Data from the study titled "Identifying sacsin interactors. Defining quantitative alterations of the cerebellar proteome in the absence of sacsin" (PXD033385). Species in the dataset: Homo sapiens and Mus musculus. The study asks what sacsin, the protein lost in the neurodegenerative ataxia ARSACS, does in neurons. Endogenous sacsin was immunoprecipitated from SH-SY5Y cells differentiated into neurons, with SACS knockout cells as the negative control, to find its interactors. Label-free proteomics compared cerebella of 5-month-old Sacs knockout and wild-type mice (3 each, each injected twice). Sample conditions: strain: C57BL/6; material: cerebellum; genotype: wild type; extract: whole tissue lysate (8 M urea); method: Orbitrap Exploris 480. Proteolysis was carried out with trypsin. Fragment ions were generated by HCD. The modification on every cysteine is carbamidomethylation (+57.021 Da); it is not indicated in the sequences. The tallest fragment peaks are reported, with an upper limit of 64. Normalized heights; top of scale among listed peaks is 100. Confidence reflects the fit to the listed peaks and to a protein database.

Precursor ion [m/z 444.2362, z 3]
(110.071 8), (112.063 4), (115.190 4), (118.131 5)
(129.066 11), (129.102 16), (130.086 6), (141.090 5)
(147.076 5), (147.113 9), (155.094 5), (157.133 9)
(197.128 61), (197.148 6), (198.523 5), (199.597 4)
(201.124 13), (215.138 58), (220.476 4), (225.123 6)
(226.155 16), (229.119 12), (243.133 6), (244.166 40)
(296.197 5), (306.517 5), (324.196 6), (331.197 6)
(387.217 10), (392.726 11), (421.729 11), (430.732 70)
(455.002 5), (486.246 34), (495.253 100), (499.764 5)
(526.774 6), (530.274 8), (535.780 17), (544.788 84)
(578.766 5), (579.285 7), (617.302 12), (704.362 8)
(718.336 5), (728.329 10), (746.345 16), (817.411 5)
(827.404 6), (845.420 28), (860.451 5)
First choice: EIVESGRGTASPK
P(correct): 99%
Molecular formula: C55H95N17O21
Interpreted peaks:
147.11 y1+
244.17 y2+
331.20 y3+
387.22 y8++
860.45 y9+
430.73 y9++
495.25 y10++
544.79 y11++
243.13 b2+
129.10 y1-H2O+
130.09 y1-NH3+
226.16 y2-H2O+
421.73 y9-H2O++
486.25 y10-H2O++
535.78 y11-H2O++
225.12 b2-H2O+
324.20 b3-H2O+
215.14 a2+
201.12 internal VE-CO
229.12 internal VE